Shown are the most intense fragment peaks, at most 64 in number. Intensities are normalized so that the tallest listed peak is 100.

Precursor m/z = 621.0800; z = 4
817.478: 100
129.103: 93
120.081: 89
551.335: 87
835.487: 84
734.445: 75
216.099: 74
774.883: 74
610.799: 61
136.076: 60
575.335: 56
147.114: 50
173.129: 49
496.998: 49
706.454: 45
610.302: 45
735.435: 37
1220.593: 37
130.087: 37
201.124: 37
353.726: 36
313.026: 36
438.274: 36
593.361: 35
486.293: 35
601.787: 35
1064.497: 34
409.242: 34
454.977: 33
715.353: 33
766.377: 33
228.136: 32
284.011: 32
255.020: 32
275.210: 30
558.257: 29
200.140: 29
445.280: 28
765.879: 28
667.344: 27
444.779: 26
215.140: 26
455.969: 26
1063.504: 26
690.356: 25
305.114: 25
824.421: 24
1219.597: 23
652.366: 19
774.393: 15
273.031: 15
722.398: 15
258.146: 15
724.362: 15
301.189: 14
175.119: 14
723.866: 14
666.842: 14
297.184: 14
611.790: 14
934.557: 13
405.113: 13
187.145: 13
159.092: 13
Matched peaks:
147.114: y1
275.210: y2
438.274: y3
575.335: y4
1063.504: y8
1219.597: y10
610.302: y10^2
666.842: y11^2
723.866: y12^2
774.393: y13^2
734.445: b6
835.487: b7
934.557: b8
129.103: y1-18
130.087: y1-17
601.787: y10-17^2
715.353: y12-17^2
765.879: y13-17^2
817.478: b7-18
409.242: b7-18^2
120.081: Imm-F
136.076: Imm-Y
610.799: y10^2 M+1
724.362: y12^2 M+1
766.377: y13-17^2 M+1
Best candidate: IRFGFLTVTNLGVENMNHYKK (90%)
Molecular formula: C113H177N31O30S | Error: -3.6 ppm | Share of listed intensity explained: 47% | Source protein: Tyrosine-protein phosphatase non-receptor type 9 (PTPN9, P43378) | Taxon: Homo sapiens

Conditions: Species sampled: Homo sapiens. Protease for the digest: trypsin. Fragmentation mode: HCD.